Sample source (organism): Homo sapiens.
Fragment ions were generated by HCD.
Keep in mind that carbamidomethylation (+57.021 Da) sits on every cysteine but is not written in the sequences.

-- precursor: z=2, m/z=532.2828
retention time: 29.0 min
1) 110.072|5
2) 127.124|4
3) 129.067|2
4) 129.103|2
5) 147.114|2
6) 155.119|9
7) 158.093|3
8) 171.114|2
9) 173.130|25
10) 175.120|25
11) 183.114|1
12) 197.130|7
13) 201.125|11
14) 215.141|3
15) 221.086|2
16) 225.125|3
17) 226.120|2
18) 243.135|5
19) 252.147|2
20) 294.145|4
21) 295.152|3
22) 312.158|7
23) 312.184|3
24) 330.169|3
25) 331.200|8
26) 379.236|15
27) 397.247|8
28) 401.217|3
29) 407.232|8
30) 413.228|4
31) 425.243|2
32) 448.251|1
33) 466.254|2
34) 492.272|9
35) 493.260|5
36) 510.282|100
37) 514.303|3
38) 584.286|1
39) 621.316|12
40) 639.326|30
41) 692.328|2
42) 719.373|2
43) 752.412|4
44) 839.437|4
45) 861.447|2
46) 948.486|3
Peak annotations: 175.120 (y1 +R), 413.228 (y3 +TH), 510.282 (y4 +P), 639.326 (y5 +E), 752.412 (y6 +I), 839.437 (y7 +S), 225.125 (b2 +[Gln->pyro-Glu]-QI), 312.158 (b3 +S), 425.243 (b4 +I), 158.093 (y1-NH3), 295.152 (y2-NH3), 492.272 (y4-H2O), 493.260 (y4-NH3), 621.316 (y5-H2O), 294.145 (b3-H2O), 407.232 (b4-H2O), 197.130 (a2), 397.247 (a4), 173.130 (int. IS-CO), 183.114 (int. IS-H2O), 201.125 (int. IS), 215.141 (int. IE-CO), 243.135 (int. IE), 330.169 (int. SIE), 110.072 (H immonium)
ID: [Gln->pyro-Glu]-QISIEPTHR
Chance of being right: 99%
Formula: C46H74N14O15
Calculated mass: 1062.5458 Da
Bonds covered: 6 of 8
Protein match: Protocadherin-20 (PCDH20, Q8N6Y1)
Taxon: Homo sapiens